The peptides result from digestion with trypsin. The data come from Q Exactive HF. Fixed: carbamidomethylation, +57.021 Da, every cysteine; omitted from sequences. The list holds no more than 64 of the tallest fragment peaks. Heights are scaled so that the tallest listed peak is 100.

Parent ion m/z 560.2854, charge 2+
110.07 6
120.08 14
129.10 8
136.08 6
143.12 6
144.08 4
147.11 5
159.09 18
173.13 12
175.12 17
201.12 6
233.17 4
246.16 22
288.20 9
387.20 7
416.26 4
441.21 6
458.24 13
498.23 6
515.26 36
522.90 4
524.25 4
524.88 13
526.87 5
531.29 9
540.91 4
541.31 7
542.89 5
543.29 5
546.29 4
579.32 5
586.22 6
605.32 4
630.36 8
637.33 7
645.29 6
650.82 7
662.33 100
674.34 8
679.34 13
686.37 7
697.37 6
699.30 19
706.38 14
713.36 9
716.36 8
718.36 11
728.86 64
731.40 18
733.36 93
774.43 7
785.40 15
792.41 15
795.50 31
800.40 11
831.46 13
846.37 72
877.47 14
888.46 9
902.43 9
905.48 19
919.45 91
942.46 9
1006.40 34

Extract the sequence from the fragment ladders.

For the precursor at m/z 560.2854 in charge state 2+, the neutral mass is 1118.556 Da.

y series | from C-terminus | start H2O + H+ (19.018):
y1 175.12: +156.10 = R
y2 246.16: +71.04 = A
y 515.26: +269.10 = a gap that this step does not resolve
y 733.36: +218.10 = a mass that would fit A + F
y 919.45: +186.09 = W
Intact peptide (MH+) less the final y ion: 200.11 = a mass that would fit L/I + S, or T + V

With a proton (1.007) as the starting point, the b ladder from the N-terminus reads:
b2 201.12: +200.11 = a mass that would fit L/I + S, or T + V
b3 387.20: +186.08 = W
b4 458.24: +71.04 = A
b5 605.32: +147.08 = F
b6 662.33: +57.01 = G

From b 662.33, y 246.16 and the neutral mass: 212.08 = a mass that would fit D + P

These steps get as far as (200.11 Da)WAFG(212.08 Da)AR, leaving the gaps open.

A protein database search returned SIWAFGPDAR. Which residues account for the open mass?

SI accounts for the 200.11 gap (calc. 200.116).
PD accounts for the 212.08 gap (calc. 212.080).
The peptide's calculated mass is 1118.551 Da.

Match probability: 0.99
Interpreted peaks: 120.08 F immonium, 159.09 W immonium, 173.13 a2, 175.12 y1, 201.12 b2, 246.16 y2, 387.20 b3, 441.21 y4-NH3, 458.24 b4, 498.23 y5-NH3, 515.26 y5, 605.32 b5, 662.33 b6, 733.36 y7, 919.45 y8